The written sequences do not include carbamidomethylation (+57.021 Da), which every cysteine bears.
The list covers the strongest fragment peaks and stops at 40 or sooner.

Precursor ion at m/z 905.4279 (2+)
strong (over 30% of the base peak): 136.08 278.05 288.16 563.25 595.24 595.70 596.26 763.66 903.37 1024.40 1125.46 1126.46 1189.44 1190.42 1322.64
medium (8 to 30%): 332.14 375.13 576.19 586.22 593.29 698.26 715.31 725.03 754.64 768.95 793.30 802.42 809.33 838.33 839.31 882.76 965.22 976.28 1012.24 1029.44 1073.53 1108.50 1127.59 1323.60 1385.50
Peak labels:
288.16  y2 +LR
1189.44  y10
595.70  y10^2
1385.50  y12 +PV
278.05  b3 +GGY
586.22  y10-H2O^2
839.31  y14-H2O^2
593.29  a6
136.08  Imm-Y
Match: GGYFPVPPTDTM(+15.99)QDLR, 90%
Formula: C80H120N20O26S
Calculated mass: 1808.8403 Da
Precursor mass error: +0.5 ppm
Intensity explained: 29%
Bonds covered: 4 of 15
Precursor neutral mass: 1808.841 Da
Residues the ladder does not order: G1-Y3, P5-V6, P7-D14, L15-R16

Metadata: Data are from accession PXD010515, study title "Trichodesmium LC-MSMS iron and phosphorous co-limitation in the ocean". Biological source: Trichodesmium erythraeum IMS101. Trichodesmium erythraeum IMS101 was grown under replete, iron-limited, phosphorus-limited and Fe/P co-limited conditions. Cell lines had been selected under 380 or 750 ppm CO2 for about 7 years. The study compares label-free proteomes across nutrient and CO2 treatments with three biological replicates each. Conditions of this sample: strain: IMS101. Cleaved with trypsin. Measured on Orbitrap Fusion. The fragment scans are low resolution (about ±0.5 m/z).